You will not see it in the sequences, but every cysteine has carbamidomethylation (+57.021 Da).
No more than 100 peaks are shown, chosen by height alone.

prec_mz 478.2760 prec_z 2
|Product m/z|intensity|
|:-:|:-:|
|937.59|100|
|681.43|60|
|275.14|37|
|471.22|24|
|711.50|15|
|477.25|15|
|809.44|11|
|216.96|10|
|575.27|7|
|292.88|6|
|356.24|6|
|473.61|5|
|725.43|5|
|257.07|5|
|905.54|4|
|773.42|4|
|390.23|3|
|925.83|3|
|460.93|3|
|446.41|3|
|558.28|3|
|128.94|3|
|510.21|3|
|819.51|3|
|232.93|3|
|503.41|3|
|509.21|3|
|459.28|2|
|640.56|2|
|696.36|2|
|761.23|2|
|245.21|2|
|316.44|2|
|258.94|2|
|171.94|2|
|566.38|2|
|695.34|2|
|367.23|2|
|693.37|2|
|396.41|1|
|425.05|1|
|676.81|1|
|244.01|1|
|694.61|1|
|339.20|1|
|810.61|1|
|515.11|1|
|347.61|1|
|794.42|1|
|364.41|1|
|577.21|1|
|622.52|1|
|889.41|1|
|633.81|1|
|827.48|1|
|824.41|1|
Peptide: MIAHIDKK (0.99)
Mods: none; Elemental formula: C42H74N12O11S; Theoretical neutral mass: 954.5321 Da; Mass error: +5.6 ppm; Backbone bonds with an ion: 6 of 7; Precursor neutral mass: 954.537 Da; Order not fixed by the main ion series: M1-I2
Marked peaks: 216.96: a2; 257.07: y2-18; 275.14: y2; 356.24: y6(2+); 390.23: y3; 503.41: y4; 640.56: y5; 681.43: b6; 711.50: y6; 809.44: b7; 810.61: b7 M+1

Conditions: Organism of origin: Desulfonema magnum str. Montpellier. Experimental condition: material: cells; medium: benzoate; extract: whole-cell lysate, in-solution tryptic digest (shotgun). Protease: trypsin. MS used: Bruker Daltonics amaZon series. Fragments were measured at unit resolution, so match them within 0.5 m/z.